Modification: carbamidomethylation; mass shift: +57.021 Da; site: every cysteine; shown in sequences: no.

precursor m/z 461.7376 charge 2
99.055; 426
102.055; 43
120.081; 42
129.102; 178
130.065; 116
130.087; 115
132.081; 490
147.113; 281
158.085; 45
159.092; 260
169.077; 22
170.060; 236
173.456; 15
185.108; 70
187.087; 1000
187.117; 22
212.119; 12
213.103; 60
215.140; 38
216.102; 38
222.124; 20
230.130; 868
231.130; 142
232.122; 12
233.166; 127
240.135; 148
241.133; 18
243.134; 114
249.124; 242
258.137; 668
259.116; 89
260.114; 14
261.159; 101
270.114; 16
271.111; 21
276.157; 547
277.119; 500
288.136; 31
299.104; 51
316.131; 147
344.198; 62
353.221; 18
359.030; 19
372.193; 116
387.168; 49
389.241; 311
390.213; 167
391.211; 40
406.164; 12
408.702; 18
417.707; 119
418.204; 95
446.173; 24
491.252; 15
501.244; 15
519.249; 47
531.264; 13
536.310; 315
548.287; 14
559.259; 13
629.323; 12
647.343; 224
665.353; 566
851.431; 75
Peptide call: AWEFIEK
Match probability: 0.99
Mass error: +1.1 ppm; Intensity explained: 41%; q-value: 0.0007; Protein's organism: Fusobacterium nucleatum; Precursor neutral mass: 921.461 Da; Order not shown by the fragments: none
Peak identities:
102.055  E immonium
120.081  F immonium
129.102  y1-H2O
130.087  y1-NH3
147.113  y1
159.092  W immonium
230.130  a2
276.157  y2
387.168  b3
389.241  y3
417.707  y6-NH3²⁺
519.249  int. EFIE
536.310  y4
647.343  y5-H2O
665.353  y5
851.431  y6

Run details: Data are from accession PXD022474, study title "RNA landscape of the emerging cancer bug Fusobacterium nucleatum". Source organism: Fusobacterium nucleatum subsp. nucleatum ATCC 23726. Conditions of this sample: strain: ATCC 23726. Protein cleavage by trypsin. Instrument: Orbitrap Fusion; fragmentation: HCD.